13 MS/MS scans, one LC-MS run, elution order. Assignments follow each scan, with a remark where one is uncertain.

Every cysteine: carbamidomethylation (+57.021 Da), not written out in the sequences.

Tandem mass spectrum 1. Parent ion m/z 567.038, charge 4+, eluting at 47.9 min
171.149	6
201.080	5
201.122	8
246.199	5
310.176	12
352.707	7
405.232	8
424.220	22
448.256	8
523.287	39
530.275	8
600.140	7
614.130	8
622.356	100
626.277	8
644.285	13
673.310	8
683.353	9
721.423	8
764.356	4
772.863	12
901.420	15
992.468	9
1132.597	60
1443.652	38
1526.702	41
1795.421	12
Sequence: VEKEGTGEAPKDSDTVVVNYK
Match confidence: strong
Fragment annotation:
ion	m/z
y5	622.356
b15-18	1526.702
y4	523.287
b14	1443.652
y3	424.220
b9	901.420
int(PKDSDT)	644.285
b15^2	772.863
y2	310.176
y6	721.423
a2	201.122
y6-17^2	352.707

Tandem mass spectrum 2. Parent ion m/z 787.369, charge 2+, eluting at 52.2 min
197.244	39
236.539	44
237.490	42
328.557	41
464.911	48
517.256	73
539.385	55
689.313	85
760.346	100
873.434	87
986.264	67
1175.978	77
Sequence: GAQNGCIIAGDSPDAK
Match confidence: strong
Fragment annotation:
ion	m/z
y8	760.346
y9	873.434
y7	689.313
y5	517.256

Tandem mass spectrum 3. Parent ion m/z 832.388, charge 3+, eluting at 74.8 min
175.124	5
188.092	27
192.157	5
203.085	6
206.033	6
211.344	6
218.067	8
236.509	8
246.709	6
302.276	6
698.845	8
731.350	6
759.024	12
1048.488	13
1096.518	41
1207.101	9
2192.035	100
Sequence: AMTPGCTVQACGLRDNMDELKK
Match confidence: weak
Fragment annotation:
ion	m/z
y19	2192.035
y19^2	1096.518
b2	203.085
y12-17^2	731.350

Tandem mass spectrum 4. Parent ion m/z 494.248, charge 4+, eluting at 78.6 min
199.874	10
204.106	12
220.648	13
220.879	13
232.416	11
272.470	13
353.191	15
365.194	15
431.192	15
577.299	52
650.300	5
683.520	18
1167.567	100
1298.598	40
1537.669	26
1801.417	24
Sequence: GGHLGEFRQGQMVPAFDK
Match confidence: weak
Fragment annotation:
ion	m/z
b11	1167.567
y5	577.299
b12	1298.598
int(PAFD)	431.192
b4	365.194

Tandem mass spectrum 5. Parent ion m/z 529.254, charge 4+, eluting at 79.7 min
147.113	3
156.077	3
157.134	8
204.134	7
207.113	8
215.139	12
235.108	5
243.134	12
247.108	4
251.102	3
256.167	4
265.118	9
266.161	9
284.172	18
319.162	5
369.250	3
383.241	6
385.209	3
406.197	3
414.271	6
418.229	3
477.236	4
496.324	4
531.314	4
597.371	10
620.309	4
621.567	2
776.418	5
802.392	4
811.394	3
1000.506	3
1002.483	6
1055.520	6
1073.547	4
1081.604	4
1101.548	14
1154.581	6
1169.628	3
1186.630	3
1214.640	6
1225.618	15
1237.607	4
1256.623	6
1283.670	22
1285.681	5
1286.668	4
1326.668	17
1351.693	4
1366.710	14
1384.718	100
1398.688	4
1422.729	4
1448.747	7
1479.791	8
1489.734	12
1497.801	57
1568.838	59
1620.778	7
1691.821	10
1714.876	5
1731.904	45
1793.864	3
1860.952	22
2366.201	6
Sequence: SSFTAMYTAVTTHRQPCR
Match confidence: strong
Fragment annotation:
ion	m/z
y11	1326.668
y10	1225.618
y12	1489.734
y14	1691.821
y13	1620.778
y9	1154.581
y8	1055.520
Likely also present: AAIEYAITNDRDSVTLVHK [z=4] - y1 147.113, b3 256.167, y2 284.172, y3 383.241, b4 385.209, y4 496.324, y5 597.371, y10 1169.628, y11 1283.670, y12 1384.718, y13 1497.801, y14 1568.838, y15 1731.904, y16 1860.952

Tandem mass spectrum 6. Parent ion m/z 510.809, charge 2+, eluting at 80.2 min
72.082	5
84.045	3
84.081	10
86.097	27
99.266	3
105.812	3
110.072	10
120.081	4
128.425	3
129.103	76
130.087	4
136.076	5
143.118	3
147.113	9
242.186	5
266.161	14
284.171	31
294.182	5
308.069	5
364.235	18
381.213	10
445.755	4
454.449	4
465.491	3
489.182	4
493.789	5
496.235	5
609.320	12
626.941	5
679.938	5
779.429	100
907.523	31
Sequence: LKGILDSFK
Match confidence: very strong
Fragment annotation:
ion	m/z
y7	779.429
y1-18	129.103
y8	907.523
imm L/I	86.097
y5	609.320
y3	381.213
imm K-17	84.081
y1	147.113
y4	496.235
y2	294.182
b2	242.186
y8-17^2	445.755
y1-17	130.087
imm F	120.081

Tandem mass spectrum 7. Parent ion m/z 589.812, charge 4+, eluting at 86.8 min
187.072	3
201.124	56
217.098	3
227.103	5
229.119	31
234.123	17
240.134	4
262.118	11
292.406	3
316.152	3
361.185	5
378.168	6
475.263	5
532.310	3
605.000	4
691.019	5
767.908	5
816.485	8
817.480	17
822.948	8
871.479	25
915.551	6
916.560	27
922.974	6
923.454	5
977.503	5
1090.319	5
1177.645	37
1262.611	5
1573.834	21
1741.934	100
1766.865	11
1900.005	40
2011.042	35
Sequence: DLVESAPAALKEGVSKDDAEALK
Match confidence: strong
Fragment annotation:
ion	m/z
y17	1741.934
a2	201.124
y19	1900.005
y20-18	2011.042
b2	229.119
y17^2	871.479
y15	1573.834
y16^2	822.948
int(APA)	240.134
y18^3	605.000
int(EG)	187.072
int(VES)	316.152

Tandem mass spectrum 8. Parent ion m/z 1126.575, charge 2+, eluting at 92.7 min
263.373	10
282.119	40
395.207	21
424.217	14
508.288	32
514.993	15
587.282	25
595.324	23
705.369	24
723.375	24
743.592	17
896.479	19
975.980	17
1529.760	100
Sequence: SGHLLSQPFNSSTPVLYYNK
Match confidence: strong
Fragment annotation:
ion	m/z
y13	1529.760
b3	282.119
b5	508.288
y4	587.282
b7	723.375
b7-18	705.369
b6	595.324
b4	395.207
y7	896.479
y3	424.217

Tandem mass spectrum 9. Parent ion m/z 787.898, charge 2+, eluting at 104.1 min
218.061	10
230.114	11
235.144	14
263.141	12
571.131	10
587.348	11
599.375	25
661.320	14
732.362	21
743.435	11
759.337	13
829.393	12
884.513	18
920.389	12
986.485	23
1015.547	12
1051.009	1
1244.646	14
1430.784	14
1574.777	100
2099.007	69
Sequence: GCLTQMGDIPLEIK
Match confidence: strong
Fragment annotation:
ion	m/z
y5	599.375
y8	884.513
y11	1244.646
y9	1015.547
b2	218.061

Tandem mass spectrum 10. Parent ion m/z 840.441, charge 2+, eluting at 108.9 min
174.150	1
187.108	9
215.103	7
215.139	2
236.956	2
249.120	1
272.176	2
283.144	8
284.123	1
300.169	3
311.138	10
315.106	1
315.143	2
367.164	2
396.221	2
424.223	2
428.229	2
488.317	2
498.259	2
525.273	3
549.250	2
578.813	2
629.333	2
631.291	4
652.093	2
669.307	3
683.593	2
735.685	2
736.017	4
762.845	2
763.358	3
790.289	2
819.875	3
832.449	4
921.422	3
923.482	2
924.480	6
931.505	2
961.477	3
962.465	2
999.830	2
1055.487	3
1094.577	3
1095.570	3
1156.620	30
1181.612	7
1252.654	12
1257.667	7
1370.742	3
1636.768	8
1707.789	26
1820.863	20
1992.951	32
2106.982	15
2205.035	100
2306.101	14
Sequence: LWQASGLGYTDLISR
Match confidence: strong
Fragment annotation:
ion	m/z
y12	1252.654
y11	1181.612
y8	924.480
b2	300.169
y10	1094.577
b3	428.229
y4	488.317
a2	272.176
Likely also present: FYITPGAVAIVAEDSK [z=2] - b2 311.138, b3 424.223, b4 525.273, y5 549.250, y9 931.505, y12 1156.620, y13 1257.667, y14 1370.742

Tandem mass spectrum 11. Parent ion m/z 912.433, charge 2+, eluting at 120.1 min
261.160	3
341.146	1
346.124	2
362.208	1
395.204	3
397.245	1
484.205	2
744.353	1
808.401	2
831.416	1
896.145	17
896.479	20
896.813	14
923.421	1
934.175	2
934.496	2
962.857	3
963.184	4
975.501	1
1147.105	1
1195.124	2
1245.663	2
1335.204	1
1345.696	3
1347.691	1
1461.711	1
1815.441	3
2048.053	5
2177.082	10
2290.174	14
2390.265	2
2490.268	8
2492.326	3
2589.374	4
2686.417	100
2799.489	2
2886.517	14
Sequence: AIDDLVKSFDELDTEN
Match confidence: weak
Fragment annotation:
ion	m/z
y3-17	346.124
b13	1461.711
Likely also present: IFTEDGVSIPVTVIEVEANRVTQVKDLANDGYR [z=4] - b2 261.160, b3 362.208, y3 395.204, y8 923.421, y18 2048.053, y19 2177.082, y20 2290.174, y23 2589.374, y24 2686.417, y25 2799.489, y26 2886.517

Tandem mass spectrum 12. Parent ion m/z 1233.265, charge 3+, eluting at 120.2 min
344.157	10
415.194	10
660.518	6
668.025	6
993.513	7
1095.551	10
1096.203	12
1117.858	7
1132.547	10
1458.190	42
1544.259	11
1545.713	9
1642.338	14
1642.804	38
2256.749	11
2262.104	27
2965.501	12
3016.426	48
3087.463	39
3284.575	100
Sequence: TQNAPVATPQELADYDAIIFGTPTRFGNMSGQMR
Match confidence: weak
Fragment annotation:
ion	m/z
y27	3016.426
y26^2	1458.190
y28	3087.463
y20	2262.104
b4	415.194
b3	344.157

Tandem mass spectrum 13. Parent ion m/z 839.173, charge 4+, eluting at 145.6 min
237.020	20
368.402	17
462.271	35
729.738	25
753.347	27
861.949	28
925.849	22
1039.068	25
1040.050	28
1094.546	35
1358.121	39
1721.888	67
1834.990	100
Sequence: AAPSYEELSNSQELLETGIKVIDLMCPFAK
Match confidence: weak
Fragment annotation:
ion	m/z
y16	1834.990
y15	1721.888
y4	462.271
y9	1094.546
y6	753.347
y18^2	1039.068

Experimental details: The sample under study is from Salmonella enterica subsp. enterica serovar Typhimurium str. 14028S. The study examines how Salmonella Typhimurium adapts its proteome to growth outside the host, combining nutrient-rich (LB) or minimal (PCN) medium with growth temperatures from 8 °C to 37 °C. Whole-cell lysates of wild-type cultures at late-log phase were analysed by label-free quantification, with three biological replicates per condition. Each lower temperature was compared with 37 °C in the same medium. Recorded for this sample: strain: 14028s (NCTC 12023); genotype: wild type; material: whole cell lysate; treatment: growth temperature 20 °C; medium: LB medium. Proteolysis was carried out with trypsin. For these measurements the instrument was Q Exactive.